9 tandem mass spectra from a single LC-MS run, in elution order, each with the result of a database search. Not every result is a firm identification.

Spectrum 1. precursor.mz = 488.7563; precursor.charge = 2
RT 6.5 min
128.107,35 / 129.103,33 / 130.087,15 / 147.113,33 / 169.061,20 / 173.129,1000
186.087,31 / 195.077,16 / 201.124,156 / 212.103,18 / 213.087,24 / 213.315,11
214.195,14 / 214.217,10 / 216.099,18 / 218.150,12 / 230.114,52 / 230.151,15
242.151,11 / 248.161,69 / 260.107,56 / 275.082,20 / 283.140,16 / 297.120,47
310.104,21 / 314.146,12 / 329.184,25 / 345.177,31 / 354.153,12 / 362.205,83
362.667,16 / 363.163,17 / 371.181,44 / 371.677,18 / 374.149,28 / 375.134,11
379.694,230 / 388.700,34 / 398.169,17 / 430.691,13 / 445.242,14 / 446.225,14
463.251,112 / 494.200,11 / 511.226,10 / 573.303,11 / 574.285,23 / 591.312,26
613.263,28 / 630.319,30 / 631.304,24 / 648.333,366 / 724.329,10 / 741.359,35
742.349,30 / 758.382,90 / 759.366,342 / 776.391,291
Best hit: SIQGQTNTK
Conf.: almost certain
Precursor neutral mass: 975.498 Da
Ion assignments: 129.103 (y1-H2O) | 130.087 (y1-NH3) | 147.113 (y1) | 173.129 (a2) | 186.087 (QG internal) | 201.124 (b2) | 212.103 (QT-H2O internal) | 216.099 (TN internal) | 230.114 (QT internal) | 230.151 (y2-H2O) | 242.151 (IQ internal) | 248.161 (y2) | 314.146 (QGQ internal) | 329.184 (b3) | 345.177 (y3-NH3) | 362.205 (y3) | 379.694 (y7-H2O^2+) | 388.700 (y7^2+) | 445.242 (y8^2+) | 446.225 (y4-NH3) | 463.251 (y4) | 573.303 (y5-H2O) | 574.285 (y5-NH3) | 591.312 (y5) | 630.319 (y6-H2O) | 631.304 (y6-NH3) | 648.333 (y6) | 758.382 (y7-H2O) | 759.366 (y7-NH3) | 776.391 (y7)

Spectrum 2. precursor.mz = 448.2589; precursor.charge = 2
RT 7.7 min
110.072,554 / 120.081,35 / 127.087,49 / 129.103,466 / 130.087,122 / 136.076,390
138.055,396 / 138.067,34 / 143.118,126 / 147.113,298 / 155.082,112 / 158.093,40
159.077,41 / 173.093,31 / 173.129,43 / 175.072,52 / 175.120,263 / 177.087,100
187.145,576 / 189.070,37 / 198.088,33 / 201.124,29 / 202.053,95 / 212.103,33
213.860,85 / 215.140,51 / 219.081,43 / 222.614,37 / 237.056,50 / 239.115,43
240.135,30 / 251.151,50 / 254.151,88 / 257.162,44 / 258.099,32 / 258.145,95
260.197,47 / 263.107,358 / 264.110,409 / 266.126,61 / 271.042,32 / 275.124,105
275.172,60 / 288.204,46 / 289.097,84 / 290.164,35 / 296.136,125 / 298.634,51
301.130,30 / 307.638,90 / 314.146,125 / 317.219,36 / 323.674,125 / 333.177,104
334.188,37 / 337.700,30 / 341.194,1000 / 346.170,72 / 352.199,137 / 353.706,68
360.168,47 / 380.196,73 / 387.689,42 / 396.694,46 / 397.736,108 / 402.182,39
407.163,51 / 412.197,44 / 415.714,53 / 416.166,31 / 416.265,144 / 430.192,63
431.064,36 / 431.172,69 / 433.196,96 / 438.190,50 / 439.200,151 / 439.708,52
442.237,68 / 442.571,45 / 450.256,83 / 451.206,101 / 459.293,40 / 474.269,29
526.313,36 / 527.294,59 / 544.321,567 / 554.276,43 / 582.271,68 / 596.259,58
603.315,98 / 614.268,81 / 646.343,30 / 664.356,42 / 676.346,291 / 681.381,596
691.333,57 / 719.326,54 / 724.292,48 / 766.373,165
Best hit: TLHQQLR
Conf.: almost certain
Precursor neutral mass: 894.503 Da
Ion assignments: 110.072 (immonium H) | 158.093 (y1-NH3) | 175.120 (y1) | 187.145 (a2) | 215.140 (b2) | 288.204 (y2) | 334.188 (b3-H2O) | 341.194 (y5^2+) | 352.199 (b3) | 397.736 (y6^2+) | 416.265 (y3) | 526.313 (y4-H2O) | 527.294 (y4-NH3) | 544.321 (y4) | 664.356 (y5-NH3) | 681.381 (y5)

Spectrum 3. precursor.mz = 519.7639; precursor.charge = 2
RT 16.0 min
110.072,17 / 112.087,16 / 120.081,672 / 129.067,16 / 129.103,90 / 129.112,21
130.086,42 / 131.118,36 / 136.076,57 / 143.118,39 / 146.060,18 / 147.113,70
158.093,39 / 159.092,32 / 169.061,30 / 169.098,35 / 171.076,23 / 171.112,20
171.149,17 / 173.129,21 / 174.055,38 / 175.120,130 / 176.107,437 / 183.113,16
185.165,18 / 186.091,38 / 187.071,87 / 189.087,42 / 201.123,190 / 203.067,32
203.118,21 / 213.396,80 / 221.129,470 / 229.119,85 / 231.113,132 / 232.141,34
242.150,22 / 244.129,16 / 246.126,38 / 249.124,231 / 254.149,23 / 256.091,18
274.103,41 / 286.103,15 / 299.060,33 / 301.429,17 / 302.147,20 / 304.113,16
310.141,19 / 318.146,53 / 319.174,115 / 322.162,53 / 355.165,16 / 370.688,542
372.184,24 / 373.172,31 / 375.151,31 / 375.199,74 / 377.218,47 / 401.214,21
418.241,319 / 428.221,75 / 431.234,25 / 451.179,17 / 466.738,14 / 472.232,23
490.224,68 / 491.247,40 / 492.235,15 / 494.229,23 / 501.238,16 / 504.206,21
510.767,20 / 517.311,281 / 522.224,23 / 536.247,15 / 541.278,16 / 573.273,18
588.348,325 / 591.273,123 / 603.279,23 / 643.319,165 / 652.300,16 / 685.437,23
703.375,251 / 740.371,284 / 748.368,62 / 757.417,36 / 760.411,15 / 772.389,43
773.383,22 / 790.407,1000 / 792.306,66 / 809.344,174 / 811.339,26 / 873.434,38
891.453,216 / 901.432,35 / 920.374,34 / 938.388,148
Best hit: FTSDAVVSGR
Conf.: almost certain
Precursor neutral mass: 1037.513 Da
Ion assignments: 112.087 (immonium R-NH3) | 120.081 (immonium F) | 129.112 (immonium R) | 143.118 (AV-CO internal) | 158.093 (y1-NH3) | 171.076 (TS-H2O internal) | 171.112 (AV internal) | 175.120 (y1) | 187.071 (DA internal) | 189.087 (TS internal) | 203.067 (SD internal) | 221.129 (a2) | 231.113 (b2-H2O) | 232.141 (y2) | 244.129 (VSG internal) | 249.124 (b2) | 256.091 (SDA-H2O internal) | 274.103 (SDA internal) | 286.103 (TSD-H2O internal) | 302.147 (y3-NH3) | 304.113 (TSD internal) | 318.146 (b3-H2O) | 319.174 (y3) | 373.172 (SDAV internal) | 375.151 (TSDA internal) | 401.214 (y4-NH3) | 418.241 (y4) | 451.179 (b4) | 494.229 (a5) | 504.206 (b5-H2O) | 517.311 (y5) | 522.224 (b5) | 588.348 (y6) | 603.279 (b6-H2O) | 703.375 (y7) | 772.389 (y8-H2O) | 773.383 (y8-NH3) | 790.407 (y8) | 891.453 (y9)

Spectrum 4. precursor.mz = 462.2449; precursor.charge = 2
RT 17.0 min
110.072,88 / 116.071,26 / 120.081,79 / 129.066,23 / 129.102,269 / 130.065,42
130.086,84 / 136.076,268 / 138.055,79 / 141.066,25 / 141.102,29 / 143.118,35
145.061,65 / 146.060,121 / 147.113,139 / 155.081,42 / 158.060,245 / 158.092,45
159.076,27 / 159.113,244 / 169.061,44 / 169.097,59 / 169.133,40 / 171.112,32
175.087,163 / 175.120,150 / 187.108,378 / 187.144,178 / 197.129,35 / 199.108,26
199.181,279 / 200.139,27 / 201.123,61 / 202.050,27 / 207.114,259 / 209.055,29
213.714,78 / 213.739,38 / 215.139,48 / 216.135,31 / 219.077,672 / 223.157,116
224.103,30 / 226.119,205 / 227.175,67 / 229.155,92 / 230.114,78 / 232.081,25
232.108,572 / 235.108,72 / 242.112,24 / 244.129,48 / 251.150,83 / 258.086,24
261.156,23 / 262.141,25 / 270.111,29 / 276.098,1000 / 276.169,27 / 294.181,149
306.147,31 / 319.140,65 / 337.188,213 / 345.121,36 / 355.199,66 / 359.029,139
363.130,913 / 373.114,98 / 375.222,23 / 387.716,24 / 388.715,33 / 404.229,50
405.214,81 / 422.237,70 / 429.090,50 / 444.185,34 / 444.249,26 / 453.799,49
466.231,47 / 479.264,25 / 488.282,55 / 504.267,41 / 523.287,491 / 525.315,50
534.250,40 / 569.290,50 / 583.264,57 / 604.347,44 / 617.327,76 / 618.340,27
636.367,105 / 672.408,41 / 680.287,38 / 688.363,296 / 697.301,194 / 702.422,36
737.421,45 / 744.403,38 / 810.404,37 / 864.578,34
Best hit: EGTITQFK
Conf.: highly likely
Precursor neutral mass: 922.475 Da
Ion assignments: 120.081 (immonium F) | 129.102 (y1-H2O) | 130.086 (y1-NH3) | 147.113 (y1) | 159.076 (a2) | 169.061 (b2-H2O) | 270.111 (b3-H2O) | 276.169 (y2-H2O) | 294.181 (y2) | 388.715 (y7-H2O^2+) | 404.229 (y3-H2O) | 405.214 (y3-NH3) | 422.237 (y3) | 523.287 (y4) | 636.367 (y5) | 737.421 (y6)

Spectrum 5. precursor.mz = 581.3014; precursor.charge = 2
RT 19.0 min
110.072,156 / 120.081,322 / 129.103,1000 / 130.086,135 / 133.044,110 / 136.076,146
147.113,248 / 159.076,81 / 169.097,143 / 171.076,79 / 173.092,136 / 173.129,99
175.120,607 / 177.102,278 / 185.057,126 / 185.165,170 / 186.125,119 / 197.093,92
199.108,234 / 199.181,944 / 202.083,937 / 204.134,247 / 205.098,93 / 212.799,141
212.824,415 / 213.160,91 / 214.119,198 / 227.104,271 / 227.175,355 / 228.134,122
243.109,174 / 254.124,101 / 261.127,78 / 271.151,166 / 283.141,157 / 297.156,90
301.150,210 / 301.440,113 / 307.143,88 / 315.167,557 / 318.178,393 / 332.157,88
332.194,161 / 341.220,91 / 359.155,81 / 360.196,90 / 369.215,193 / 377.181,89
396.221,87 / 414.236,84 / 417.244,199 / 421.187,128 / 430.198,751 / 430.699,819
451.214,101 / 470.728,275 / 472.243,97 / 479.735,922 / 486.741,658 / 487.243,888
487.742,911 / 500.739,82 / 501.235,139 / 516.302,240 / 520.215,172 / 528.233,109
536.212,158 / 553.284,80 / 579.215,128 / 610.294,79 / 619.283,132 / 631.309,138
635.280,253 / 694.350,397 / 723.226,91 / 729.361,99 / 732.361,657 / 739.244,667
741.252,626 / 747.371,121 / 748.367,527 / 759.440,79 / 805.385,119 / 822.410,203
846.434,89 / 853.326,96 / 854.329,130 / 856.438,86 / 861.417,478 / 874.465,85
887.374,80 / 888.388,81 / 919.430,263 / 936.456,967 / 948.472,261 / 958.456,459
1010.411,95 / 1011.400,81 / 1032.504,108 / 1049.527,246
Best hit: VNSIIVDNC[+57.0215]K
Conf.: highly likely
Precursor neutral mass: 1160.588 Da
Ion assignments: 129.103 (y1-H2O) | 130.086 (y1-NH3) | 133.044 (immonium C(cam)) | 147.113 (y1) | 186.125 (a2) | 197.093 (b2-NH3) | 214.119 (b2) | 283.141 (b3-H2O) | 301.150 (b3) | 307.143 (y2) | 396.221 (b4-H2O) | 414.236 (b4) | 421.187 (y3) | 536.212 (y4) | 635.280 (y5) | 748.367 (y6) | 948.472 (y8)

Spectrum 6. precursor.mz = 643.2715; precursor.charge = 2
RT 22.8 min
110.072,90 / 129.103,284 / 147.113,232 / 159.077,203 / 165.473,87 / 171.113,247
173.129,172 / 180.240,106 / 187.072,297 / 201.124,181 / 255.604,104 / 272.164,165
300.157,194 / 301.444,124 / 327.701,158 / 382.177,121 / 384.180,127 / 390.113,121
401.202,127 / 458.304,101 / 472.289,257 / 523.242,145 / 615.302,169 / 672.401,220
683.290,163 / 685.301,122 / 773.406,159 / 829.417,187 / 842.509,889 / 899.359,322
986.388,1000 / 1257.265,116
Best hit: DAISSEC[+57.0215]GGDFK
Conf.: about even
Other possibilities: DALSSEC[+57.0215]GGDFK (about even)
I/L variants: identical fragment masses.
Precursor neutral mass: 1284.528 Da
Ion assignments (best match): 129.103 (y1-H2O) | 147.113 (y1) | 159.077 (a2) | 187.072 (b2) | 272.164 (a3) | 300.157 (b3) | 683.290 (y6) | 899.359 (y8) | 986.388 (y9)

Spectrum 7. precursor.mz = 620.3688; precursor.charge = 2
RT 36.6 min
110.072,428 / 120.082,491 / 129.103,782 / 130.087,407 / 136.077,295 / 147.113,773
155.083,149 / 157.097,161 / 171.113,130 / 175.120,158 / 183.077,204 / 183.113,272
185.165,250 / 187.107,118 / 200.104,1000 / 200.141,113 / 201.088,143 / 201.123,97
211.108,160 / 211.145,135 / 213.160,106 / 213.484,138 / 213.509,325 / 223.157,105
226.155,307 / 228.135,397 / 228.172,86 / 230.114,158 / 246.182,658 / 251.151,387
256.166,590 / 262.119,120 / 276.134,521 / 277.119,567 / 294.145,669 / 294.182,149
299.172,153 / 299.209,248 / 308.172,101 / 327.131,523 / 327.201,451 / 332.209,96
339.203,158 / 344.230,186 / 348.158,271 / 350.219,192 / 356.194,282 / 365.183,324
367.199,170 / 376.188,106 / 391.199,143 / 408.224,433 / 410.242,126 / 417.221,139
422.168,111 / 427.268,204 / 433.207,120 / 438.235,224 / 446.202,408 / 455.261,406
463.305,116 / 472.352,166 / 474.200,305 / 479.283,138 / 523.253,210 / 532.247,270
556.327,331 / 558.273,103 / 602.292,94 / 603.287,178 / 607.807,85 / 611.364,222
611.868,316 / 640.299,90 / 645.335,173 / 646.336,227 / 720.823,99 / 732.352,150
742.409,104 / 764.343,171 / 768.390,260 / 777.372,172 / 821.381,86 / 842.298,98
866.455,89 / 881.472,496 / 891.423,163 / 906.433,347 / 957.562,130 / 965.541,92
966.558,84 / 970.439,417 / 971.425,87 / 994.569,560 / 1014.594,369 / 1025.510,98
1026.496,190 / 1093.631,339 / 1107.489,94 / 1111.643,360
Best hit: KPGPSVSDLIVK
Conf.: almost certain
Precursor neutral mass: 1238.723 Da
Ion assignments: 129.103 (y1-H2O) | 130.087 (y1-NH3) | 147.113 (y1) | 226.155 (b2) | 228.172 (y2-H2O) | 246.182 (y2) | 376.188 (b8-NH3^2+) | 438.235 (PGPSV internal) | 472.352 (y4) | 479.283 (y9^2+) | 556.327 (y11^2+) | 611.364 (p-H2O^2+) | 611.868 (p-NH3^2+) | 768.390 (b8) | 881.472 (b9) | 957.562 (y9) | 966.558 (a10) | 994.569 (b10) | 1014.594 (y10) | 1093.631 (b11) | 1111.643 (y11)
Likely interfering peptide: EAFNMIDQNR (2+), giving 175.120 (y1) | 201.088 (b2) | 348.158 (b3) | 417.221 (y3) | 532.247 (y4) | 645.335 (y5)

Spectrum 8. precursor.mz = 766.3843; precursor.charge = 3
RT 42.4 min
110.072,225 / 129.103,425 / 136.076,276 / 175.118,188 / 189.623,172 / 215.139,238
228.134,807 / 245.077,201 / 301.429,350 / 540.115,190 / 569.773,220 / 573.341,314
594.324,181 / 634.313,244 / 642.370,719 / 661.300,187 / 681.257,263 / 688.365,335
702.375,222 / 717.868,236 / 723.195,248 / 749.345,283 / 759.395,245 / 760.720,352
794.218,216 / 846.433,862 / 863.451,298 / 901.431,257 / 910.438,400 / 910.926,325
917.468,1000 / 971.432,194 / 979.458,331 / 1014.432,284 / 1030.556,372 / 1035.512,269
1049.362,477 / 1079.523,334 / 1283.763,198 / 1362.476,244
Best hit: VQIHTGSDGKDELASADVELGR
Conf.: highly likely
Precursor neutral mass: 2296.131 Da
Ion assignments: 110.072 (immonium H) | 175.118 (y1) | 228.134 (b2) | 245.077 (DE internal) | 569.773 (b11^2+) | 573.341 (y5) | 688.365 (y6) | 759.395 (y7) | 760.720 (p-NH3^3+) | 846.433 (y8) | 901.431 (y18-H2O^2+) | 910.438 (y18^2+) | 917.468 (y9) | 1030.556 (y10) | 1035.512 (y20^2+)

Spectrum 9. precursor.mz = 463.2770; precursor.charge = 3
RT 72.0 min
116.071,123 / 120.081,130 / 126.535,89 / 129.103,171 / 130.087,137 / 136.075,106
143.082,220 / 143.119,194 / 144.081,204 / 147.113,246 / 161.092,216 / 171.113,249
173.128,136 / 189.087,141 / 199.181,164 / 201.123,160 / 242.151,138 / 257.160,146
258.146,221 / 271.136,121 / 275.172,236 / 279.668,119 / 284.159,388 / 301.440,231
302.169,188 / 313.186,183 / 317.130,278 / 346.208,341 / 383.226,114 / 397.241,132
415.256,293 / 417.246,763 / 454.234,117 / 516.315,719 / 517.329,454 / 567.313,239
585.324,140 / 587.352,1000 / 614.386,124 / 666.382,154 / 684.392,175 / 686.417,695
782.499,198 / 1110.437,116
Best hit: STILSTVVAVAAQK
Conf.: almost certain
Precursor neutral mass: 1386.809 Da
Ion assignments: 129.103 (y1-H2O) | 130.087 (y1-NH3) | 143.082 (AA internal) | 143.119 (VA-CO internal) | 147.113 (y1) | 161.092 (a2) | 171.113 (VA internal) | 173.128 (LS-CO internal) | 189.087 (b2) | 201.123 (LS internal) | 242.151 (AVA internal) | 257.160 (y2-H2O) | 258.146 (y2-NH3) | 275.172 (y2) | 284.159 (b3-H2O) | 302.169 (b3) | 313.186 (AVAA internal) | 346.208 (y3) | 397.241 (b4-H2O) | 415.256 (b4) | 417.246 (y4) | 516.315 (y5) | 585.324 (b6-H2O) | 587.352 (y6) | 684.392 (b7-H2O) | 686.417 (y7)

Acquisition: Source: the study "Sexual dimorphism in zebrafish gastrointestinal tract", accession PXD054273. Sample: Danio rerio. The sample: material: gastrointestinal tract. Proteins were cut into peptides with trypsin. Instrument: Q Exactive HF (fragmentation by HCD).